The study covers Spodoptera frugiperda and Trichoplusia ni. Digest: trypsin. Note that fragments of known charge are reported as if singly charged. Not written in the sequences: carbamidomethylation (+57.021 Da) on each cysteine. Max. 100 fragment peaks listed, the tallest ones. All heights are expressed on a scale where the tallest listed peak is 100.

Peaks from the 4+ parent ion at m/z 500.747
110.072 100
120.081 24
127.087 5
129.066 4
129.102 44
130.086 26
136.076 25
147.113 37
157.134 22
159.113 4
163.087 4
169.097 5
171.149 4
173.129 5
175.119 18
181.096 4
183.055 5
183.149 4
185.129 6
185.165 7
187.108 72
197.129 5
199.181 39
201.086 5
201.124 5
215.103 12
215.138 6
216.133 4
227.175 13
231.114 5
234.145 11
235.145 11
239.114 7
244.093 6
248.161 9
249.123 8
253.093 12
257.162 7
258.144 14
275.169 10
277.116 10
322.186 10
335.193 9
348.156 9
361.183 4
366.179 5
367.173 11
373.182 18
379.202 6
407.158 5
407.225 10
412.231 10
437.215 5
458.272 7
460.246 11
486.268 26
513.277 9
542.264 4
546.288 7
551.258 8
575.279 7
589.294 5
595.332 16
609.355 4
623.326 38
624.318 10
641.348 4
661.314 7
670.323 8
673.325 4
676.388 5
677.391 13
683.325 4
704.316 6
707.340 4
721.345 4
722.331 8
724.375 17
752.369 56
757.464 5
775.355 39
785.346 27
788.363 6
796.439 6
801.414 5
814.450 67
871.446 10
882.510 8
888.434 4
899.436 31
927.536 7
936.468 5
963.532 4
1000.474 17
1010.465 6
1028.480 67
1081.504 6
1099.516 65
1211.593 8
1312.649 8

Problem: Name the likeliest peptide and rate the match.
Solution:
* RSELHEFEALM(ox)QTHQK, probability 99%

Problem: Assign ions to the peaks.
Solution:
110.072  immonium H
120.081  immonium F
129.102  y1-H2O
130.086  y1-NH3
147.113  y1
157.134  internal-AL-CO
185.129  internal-AL
201.086  internal-EA
239.114  internal-TH
249.123  internal-EF-CO
257.162  y2-H2O
258.144  y2-NH3
275.169  y2
277.116  internal-EF
348.156  internal-FEA
367.173  b9^3
373.182  b3
412.231  y3
458.272  a4
486.268  b4
513.277  y4
542.264  y9-H2O^2
595.332  a5
623.326  b5
724.375  a6
752.369  b6
788.363  y6
871.446  a7
899.436  b7
1010.465  b8-H2O
1028.480  b8
1081.504  b9-H2O
1099.516  b9